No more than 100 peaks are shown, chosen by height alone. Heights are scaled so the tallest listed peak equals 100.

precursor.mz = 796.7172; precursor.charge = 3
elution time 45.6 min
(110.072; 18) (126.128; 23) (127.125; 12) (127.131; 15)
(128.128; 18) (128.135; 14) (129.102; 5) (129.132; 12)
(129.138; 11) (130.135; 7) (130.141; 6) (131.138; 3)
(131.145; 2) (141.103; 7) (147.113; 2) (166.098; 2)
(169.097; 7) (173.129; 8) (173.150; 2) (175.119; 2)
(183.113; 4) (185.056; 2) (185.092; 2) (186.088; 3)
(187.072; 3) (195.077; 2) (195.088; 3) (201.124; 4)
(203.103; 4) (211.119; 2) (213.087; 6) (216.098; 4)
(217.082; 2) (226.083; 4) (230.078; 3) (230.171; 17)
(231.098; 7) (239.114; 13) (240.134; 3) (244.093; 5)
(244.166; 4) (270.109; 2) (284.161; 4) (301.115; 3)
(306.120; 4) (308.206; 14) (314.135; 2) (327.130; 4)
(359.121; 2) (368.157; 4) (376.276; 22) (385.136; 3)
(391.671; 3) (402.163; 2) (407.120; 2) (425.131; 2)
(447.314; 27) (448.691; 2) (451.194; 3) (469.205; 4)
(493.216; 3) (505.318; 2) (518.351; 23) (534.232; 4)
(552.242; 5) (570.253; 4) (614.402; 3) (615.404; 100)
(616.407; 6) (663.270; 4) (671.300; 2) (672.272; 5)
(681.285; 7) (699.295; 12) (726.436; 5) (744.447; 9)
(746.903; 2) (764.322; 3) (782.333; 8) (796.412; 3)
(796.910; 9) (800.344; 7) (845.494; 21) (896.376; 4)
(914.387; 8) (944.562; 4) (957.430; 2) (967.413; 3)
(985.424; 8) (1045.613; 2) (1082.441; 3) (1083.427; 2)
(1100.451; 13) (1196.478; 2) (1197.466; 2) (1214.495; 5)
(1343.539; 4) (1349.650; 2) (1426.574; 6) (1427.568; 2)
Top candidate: HTETTETNADNETVTEPAAK(+229.16) (0.99)
Modified residues: a TMT 6/10/11-plex tag on K20 | Formula: C95[13C]4H159N26[15N]O41 | Theoretical neutral mass: 2387.1291 Da | Precursor mass error: +0.3 ppm | Intensity explained: 89% | Precursor neutral mass: 2387.130 Da | Order not shown by the fragments: H1-T2
Fragment ions: imm. H = 110.072, tag reporter = 126.128, tag reporter = 127.125, tag reporter = 127.131, tag reporter = 128.128, tag reporter = 128.135, tag reporter = 129.132, tag reporter = 129.138, tag reporter = 130.135, tag reporter = 130.141, tag reporter = 131.138, tag reporter = 131.145, int. PA-CO = 141.103, int. PA = 169.097, int. TV-CO = 173.129, int. TV-H2O = 183.113, int. TT-H2O = 185.092, int. NA = 186.088, int. AD = 187.072, int. TV = 201.124, int. TT = 203.103, a2 = 211.119, int. TE-H2O = 213.087, int. TN = 216.098, int. NE-H2O = 226.083, int. DN = 230.078, tag ion = 230.171, int. TE = 231.098, b2 = 239.114, int. PAA = 240.134, int. NE = 244.093, int. NAD = 301.115, y4 2+ = 308.206, int. DNE = 359.121, b3 = 368.157, y1 = 376.276, b7-H2O 2+ = 391.671, int. TNAD = 402.163, y2 = 447.314, b8-H2O 2+ = 448.691, b4-H2O = 451.194, b4 = 469.205, b9 2+ = 493.216, y3 = 518.351, b5-H2O = 552.242, b5 = 570.253, y4 = 615.404, y4 M+1 = 616.407, b12-H2O 2+ = 663.270, a6 = 671.300, b12 2+ = 672.272, b6-H2O = 681.285, b6 = 699.295, y5-H2O = 726.436, y5 = 744.447, b7-H2O = 782.333, b7 = 800.344, y6 = 845.494, b8-H2O = 896.376, b8 = 914.387, y7 = 944.562, a9 = 957.430, b9-H2O = 967.413, b9 = 985.424, y8 = 1045.613, b10-H2O = 1082.441, b10-NH3 = 1083.427, b10 = 1100.451, b11-H2O = 1196.478, b11-NH3 = 1197.466, b11 = 1214.495, b12 = 1343.539, b13-H2O = 1426.574, b13-H2O M+1 = 1427.568

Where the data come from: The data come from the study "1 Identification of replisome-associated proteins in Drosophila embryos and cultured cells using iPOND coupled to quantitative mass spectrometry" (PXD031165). Derived from Drosophila melanogaster. The protein sample was treated with trypsin for digestion. For these spectra the fragmentation method was HCD.